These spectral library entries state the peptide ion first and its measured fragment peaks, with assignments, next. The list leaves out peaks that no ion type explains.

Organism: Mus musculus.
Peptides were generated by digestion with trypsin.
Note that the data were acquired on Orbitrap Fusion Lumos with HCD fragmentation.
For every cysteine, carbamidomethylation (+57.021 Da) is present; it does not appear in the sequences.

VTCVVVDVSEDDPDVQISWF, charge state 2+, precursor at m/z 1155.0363
159.0914	798	imm(W)
312.1548	171	int. PDV
343.1418	222	b3-18
352.1652	543	y2
361.1543	472	b3
427.1797	142	int. DPDV
439.1981	259	y3
440.2132	547	int. PDVQ
460.2221	999	b4
531.2942	170	a5
559.2900	975	b5
640.3435	153	b6-18
658.3580	504	b6
680.3398	243	y5
773.3857	731	b7
854.4426	285	b8-18
872.4540	583	b8
991.4852	246	y8
Conf.: 0.99

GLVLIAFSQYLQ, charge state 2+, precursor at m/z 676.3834
120.0805	188	imm(F)
130.0497	434	y1-17
136.0757	190	imm(Y)
143.1176	148	a2
147.0762	723	y1
171.1128	171	b2
260.1602	223	y2
270.1810	999	b3
355.2697	109	a4
379.1613	261	int. SQY
383.2651	428	b4
397.2810	92	int. VLIA
423.2239	185	y3
492.2462	145	int. SQYL
496.3493	114	b5
567.3853	141	b6
714.4567	92	b7
Conf.: 0.99

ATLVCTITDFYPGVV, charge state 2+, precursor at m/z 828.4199
136.0756	140	imm(Y)
155.0814	339	b2-18
157.0971	22	int. GV
217.1547	107	y2
254.1499	463	int. PGV
268.1657	164	b3-18
274.1760	30	y3
286.1763	46	b3
318.1449	33	int. YPG
353.2184	29	y4-18
357.2497	46	a4
364.1505	29	int. TDF
371.2291	999	y4
385.2450	73	b4
417.2136	30	int. YPGV
527.2147	26	int. TDFY
534.2931	99	y5
545.2758	35	b5
628.3133	52	b6-18
646.3242	41	b6
741.3973	92	b7-18
759.4081	53	b7
842.4442	27	b8-18
860.4533	27	b8
957.4733	41	b9-18
975.4827	124	b9
1094.5548	22	a10
1104.5405	98	b10-18
1122.5503	118	b10
1267.6039	75	b11-18
1285.6136	61	b11
Conf.: 0.99

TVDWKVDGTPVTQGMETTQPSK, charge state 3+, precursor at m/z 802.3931
169.1330	84	int. PV-28
173.1282	467	a2
197.1283	106	int. PV
201.1230	264	b2
212.1031	60	int. TQ-18
230.1134	135	int. TQ
316.1499	87	b3
331.1974	855	y3
426.2340	58	int. PVTQ
442.2297	69	y4-17
483.2568	100	int. PVTQG
544.7559	63	y10-18^2+
661.3513	234	y6
693.3388	88	y13-18^2+
702.3450	183	y13^2+
729.3944	83	b6
742.8722	123	b14^2+
790.3919	337	y7
844.4236	76	b7
921.4339	257	y8
978.4562	999	y9
984.4821	225	b9-18
1002.4880	476	b9
1106.5129	265	y10
1180.5975	84	b11-18
1198.6088	210	b11
1207.5594	485	y11
Conf.: 0.99